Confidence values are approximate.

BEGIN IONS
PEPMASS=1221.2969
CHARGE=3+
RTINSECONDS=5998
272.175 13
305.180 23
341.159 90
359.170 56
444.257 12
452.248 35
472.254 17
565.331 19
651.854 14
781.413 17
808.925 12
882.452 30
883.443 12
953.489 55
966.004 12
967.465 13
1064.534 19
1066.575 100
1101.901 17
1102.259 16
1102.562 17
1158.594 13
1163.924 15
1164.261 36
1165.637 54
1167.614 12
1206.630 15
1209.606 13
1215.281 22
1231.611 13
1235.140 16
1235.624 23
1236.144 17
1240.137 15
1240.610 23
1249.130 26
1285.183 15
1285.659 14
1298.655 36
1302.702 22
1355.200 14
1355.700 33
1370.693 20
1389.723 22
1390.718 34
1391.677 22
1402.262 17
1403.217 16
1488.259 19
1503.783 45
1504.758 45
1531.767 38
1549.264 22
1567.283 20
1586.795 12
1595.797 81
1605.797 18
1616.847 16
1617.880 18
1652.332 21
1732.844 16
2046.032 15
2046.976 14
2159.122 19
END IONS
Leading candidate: ATWIGASGDQTFLRIDEALINSHVLATSEIFASK (confident, 99%)
Elemental formula: C164H257N43O52 | Mass error: -2.7 ppm | Share of listed intensity explained: 76% | Bonds covered: 20 of 33 | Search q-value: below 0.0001 | Precursor neutral mass: 3660.869 Da | Residues the ladder does not order: A1-W3, G8-D9, Q10-R14, I15-D16, E17-L19, S28-E29, A32-K34
Fragment annotation: y3 at 305.180 | y4 at 452.248 | y5 at 565.331 | y7 at 781.413 | y8 at 882.452 | y9 at 953.489 | y10 at 1066.575 | y11 at 1165.637 | y12 at 1302.702 | y12(2+) at 651.854 | y13 at 1389.723 | y14 at 1503.783 | y15 at 1616.847 | y15(2+) at 808.925 | y25(2+) at 1402.262 | y27(2+) at 1488.259 | y28(2+) at 1531.767 | y29(2+) at 1567.283 | y30(2+) at 1595.797 | y31(2+) at 1652.332 | y31(3+) at 1101.901 | b3 at 359.170 | b4 at 472.254 | b14 at 1504.758 | b16 at 1732.844 | b19 at 2046.032 | b20 at 2159.122 | b23(2+) at 1249.130 | b24(2+) at 1298.655 | b25(2+) at 1355.200 | b26(2+) at 1390.718 | b29(2+) at 1549.264 | b30(2+) at 1605.797 | y12-17 at 1285.659 | y30-18(2+) at 1586.795 | b3-18 at 341.159 | b23-18(2+) at 1240.137 | b23-17(2+) at 1240.610 | a4 at 444.257 | p-18(3+) at 1215.281 | b25(2+) 13C at 1355.700

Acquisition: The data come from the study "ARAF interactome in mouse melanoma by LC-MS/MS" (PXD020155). The specimen is from Mus musculus. Recorded for this sample: strain: NRAS-mutated mouse melanoma cells; material: cultured melanoma cells; medium: HAM F-12 with 10% fetal bovine serum; extract: anti-ARAF immunoprecipitation, on-bead tryptic digest. Digestion: trypsin. Mass spectrometer Q Exactive HF-X, fragmentation HCD.